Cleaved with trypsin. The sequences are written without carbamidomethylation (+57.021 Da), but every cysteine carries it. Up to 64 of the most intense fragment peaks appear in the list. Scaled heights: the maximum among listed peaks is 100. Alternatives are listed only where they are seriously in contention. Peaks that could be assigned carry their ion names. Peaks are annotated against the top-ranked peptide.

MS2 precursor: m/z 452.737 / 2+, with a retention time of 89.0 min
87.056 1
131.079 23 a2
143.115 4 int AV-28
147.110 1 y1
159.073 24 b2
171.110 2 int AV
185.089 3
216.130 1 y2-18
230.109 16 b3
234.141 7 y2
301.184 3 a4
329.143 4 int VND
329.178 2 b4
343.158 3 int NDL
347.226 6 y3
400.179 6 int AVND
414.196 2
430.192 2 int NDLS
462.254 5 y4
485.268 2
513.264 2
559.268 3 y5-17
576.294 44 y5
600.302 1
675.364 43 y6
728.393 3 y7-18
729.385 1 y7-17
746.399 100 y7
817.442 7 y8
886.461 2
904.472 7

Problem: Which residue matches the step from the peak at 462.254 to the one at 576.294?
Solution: The gap amounts to 114.040; the matching residue is asparagine (N) at residue mass 114.043.

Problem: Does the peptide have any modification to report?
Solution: No, there is none to report.

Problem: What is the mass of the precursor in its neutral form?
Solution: By the relation M = (m/z − 1.00728) × 2, M is 903.459 Da.

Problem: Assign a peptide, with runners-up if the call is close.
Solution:
1. SAAVNDLSK (very high, 99%)